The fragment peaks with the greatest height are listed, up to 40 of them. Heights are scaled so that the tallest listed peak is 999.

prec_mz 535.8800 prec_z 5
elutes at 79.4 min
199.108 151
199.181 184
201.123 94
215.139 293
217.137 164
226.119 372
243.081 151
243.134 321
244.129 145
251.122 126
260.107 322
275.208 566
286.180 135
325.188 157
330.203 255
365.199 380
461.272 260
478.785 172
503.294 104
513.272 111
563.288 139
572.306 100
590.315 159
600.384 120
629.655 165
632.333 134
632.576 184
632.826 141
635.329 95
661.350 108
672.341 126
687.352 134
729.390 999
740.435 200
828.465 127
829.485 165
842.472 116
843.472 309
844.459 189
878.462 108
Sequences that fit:
  MQMLKLDKENALDRAEQAEADKK 0.45
  MQMLKLDKENAIDRAEQAEADKK 0.45
Mass alone cannot separate the I and L versions.
Observed mass: 2674.364 Da
Peaks accounted for under the best match:
199.108 151 [none]
199.181 184 [none]
201.123 94 [none]
215.139 293 [none]
217.137 164 [none]
226.119 372 [none]
243.081 151 [b2-NH3]
243.134 321 [none]
244.129 145 [none]
251.122 126 [none]
260.107 322 [b2]
275.208 566 [y2]
286.180 135 [none]
325.188 157 [none]
330.203 255 [none]
365.199 380 [none]
461.272 260 [y4]
478.785 172 [none]
503.294 104 [none]
513.272 111 [none]
563.288 139 [none]
572.306 100 [y5-H2O]
590.315 159 [y5]
600.384 120 [none]
629.655 165 [b16+++]
632.333 134 [b5]
632.576 184 [none]
632.826 141 [none]
635.329 95 [none]
661.350 108 [y6]
672.341 126 [b17+++]
687.352 134 [y12++]
729.390 999 [none]
740.435 200 [none]
828.465 127 [none]
829.485 165 [none]
842.472 116 [none]
843.472 309 [none]
844.459 189 [none]
878.462 108 [none]

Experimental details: The sample was obtained from Homo sapiens. Sample conditions: material: colon mucosa biopsy (sigmoid); clinical group: ulcerative colitis (non-inflamed tissue); method: nanoLC C18, Q Exactive Plus, positive DDA, label-free. Digest: trypsin. Precursor fragmentation: HCD.